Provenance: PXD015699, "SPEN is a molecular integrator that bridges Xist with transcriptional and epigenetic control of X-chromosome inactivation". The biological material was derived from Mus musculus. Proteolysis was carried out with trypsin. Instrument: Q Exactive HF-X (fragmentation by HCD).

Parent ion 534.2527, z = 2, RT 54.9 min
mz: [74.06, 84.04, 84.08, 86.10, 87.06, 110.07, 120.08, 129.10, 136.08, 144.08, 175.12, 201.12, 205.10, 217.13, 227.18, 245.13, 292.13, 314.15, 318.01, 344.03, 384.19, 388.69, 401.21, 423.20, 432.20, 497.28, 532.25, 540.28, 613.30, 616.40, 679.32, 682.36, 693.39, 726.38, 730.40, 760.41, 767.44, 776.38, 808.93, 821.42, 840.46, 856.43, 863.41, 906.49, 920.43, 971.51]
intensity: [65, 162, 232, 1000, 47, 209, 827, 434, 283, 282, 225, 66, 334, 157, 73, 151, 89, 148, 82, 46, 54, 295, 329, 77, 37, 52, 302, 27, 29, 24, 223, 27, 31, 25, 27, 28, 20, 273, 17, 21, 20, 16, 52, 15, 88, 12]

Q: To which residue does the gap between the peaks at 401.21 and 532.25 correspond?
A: The residue matching the gap of 131.04 is methionine (M), residue mass 131.04.

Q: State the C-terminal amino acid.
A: Arginine, symbol R.

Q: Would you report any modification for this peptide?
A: None to report.

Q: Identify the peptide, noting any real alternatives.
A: FGSPFMPER
Reliability: secure

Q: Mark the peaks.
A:
- immonium E-H2O, 84.04
- immonium F, 120.08
- y1, 175.12
- b2, 205.10
- int(PF-CO), 217.13
- int(PF), 245.13
- b3, 292.13
- y3-NH3, 384.19
- y6++, 388.69
- y3, 401.21
- y7-H2O++, 423.20
- y7++, 432.20
- y4, 532.25
- y5, 679.32
- y6, 776.38
- y7, 863.41
- y8, 920.43

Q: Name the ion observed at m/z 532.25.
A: m/z 532.25 represents y4, namely the last 4 residues (MPER), charge 1+.